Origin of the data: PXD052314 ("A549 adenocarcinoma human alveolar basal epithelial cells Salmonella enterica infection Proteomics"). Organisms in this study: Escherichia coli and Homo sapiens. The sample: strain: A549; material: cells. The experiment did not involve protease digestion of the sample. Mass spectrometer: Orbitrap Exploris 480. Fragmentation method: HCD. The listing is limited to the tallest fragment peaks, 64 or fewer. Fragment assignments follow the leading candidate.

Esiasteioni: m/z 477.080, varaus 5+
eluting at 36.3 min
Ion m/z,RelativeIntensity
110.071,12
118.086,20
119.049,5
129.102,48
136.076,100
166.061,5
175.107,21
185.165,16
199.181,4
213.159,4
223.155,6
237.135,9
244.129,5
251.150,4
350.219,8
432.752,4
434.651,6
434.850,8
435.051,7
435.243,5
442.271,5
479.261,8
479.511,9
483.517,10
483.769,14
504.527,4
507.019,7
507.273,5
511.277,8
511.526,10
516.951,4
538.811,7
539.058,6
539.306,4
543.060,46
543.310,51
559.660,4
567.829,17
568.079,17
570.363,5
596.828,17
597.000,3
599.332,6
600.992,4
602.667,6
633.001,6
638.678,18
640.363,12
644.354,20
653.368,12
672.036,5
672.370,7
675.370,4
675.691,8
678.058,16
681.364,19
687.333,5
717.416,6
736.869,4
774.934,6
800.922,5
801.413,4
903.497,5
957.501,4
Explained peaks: 596.828 is y10^2, 653.368 is y11^2 +I, 717.416 is y12^2 +K, 774.934 is y13^2 +D, 516.951 is y13^3, 559.660 is y14^3 +K, 903.497 is y15^2 +E, 602.667 is y15^3, 640.363 is y16^3 +I, 678.058 is y17^3 +I, 434.651 is y18^5 +H, 213.159 is b2 +IV, 350.219 is b3 +H, 185.165 is a2, 110.071 is immonium H, 434.850 is y18^5 iso1, 435.051 is y18^5 iso2
Top hit: IVHIIEKDKITTRTLKARMD
Conf.: strong
Modified residues: none
Molecular formula: C104H185N31O30S
Theoretical neutral mass: 2380.3624 Da
Share of listed intensity explained: 20%
Residues whose order the peaks leave open: I1-V2, T11-D20